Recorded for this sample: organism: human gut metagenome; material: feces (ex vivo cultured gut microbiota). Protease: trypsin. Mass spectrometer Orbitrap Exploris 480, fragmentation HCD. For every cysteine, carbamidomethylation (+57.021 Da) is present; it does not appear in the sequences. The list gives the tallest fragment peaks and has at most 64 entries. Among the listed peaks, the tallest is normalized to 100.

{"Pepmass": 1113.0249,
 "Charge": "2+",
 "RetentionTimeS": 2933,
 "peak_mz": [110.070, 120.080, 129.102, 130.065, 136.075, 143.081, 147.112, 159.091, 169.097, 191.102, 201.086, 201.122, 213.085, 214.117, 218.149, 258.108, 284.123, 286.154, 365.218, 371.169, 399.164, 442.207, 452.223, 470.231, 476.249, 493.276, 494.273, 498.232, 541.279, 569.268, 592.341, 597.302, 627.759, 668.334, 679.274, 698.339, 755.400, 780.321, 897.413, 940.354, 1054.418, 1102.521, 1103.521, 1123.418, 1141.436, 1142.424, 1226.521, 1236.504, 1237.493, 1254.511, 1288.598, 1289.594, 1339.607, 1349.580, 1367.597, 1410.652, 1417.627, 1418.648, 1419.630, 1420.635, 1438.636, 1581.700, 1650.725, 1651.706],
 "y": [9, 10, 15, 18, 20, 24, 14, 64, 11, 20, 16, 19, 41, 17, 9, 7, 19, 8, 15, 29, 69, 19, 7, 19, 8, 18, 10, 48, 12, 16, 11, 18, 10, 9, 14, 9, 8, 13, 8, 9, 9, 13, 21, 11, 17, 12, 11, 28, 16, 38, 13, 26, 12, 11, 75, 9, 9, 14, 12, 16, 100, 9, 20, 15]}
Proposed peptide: SGSFYHTCGGSLIAPDWVVTA
Confidence: 0.99
Molecular formula: C100H145N25O31S
Monoisotopic mass: 2224.0259 Da
Mass error: +4.2 ppm
Matched intensity: 54%
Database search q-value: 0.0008
Observed mass: 2224.035 Da
Peak identities: 110.070 H immonium, 120.080 F immonium, 136.075 Y immonium, 159.091 W immonium, 191.102 y2, 284.123 internal-APD, 399.164 internal-PDW, 498.232 internal-PDWV, 597.302 internal-PDWVV, 627.759 b12^2, 679.274 b6, 780.321 b7, 940.354 b8, 1054.418 b10, 1123.418 b11-H2O, 1141.436 b11, 1226.521 a12, 1236.504 b12-H2O, 1254.511 b12, 1339.607 a13, 1349.580 b13-H2O, 1367.597 b13, 1420.635 b14-H2O, 1438.636 b14, 1650.725 b16